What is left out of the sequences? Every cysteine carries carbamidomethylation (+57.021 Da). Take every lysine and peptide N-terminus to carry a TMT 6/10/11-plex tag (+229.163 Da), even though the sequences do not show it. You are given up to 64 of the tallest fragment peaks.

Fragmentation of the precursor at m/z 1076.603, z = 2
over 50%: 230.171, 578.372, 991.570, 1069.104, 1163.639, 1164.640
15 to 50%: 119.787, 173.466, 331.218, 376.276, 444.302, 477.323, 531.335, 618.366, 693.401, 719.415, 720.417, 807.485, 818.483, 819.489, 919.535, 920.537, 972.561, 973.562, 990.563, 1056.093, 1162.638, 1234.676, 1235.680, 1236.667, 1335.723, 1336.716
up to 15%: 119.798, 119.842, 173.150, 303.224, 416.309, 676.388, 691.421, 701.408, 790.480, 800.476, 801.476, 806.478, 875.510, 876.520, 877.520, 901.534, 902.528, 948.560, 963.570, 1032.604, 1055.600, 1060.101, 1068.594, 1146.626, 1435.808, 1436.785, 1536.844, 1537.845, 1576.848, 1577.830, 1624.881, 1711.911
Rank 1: TISSTVTAPCVLDTTK (99%)
PTMs: only the fixed ones | Monoisotopic mass: 2151.1863 Da | Bonds covered: 13 of 15 | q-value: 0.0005 | Neutral mass: 2151.191 Da
Peaks accounted for: 230.171 whole tag | 303.224 a1 | 331.218 b1 | 376.276 y1 | 416.309 a2 | 444.302 b2 | 477.323 y2 | 531.335 b3 | 578.372 y3 | 618.366 b4 | 691.421 a5 | 693.401 y4 | 701.408 b5-H2O | 719.415 b5 | 800.476 b6-H2O | 806.478 y5 | 818.483 b6 | 919.535 b7 | 920.537 b7 iso1 | 972.561 b8-H2O | 990.563 b8 | 1162.638 y8

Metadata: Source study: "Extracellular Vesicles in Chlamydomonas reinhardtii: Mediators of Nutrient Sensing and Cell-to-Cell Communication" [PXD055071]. This sample is of Chlamydomonas reinhardtii origin. Digestion protease: trypsin. Run on Orbitrap Fusion, fragmented with HCD.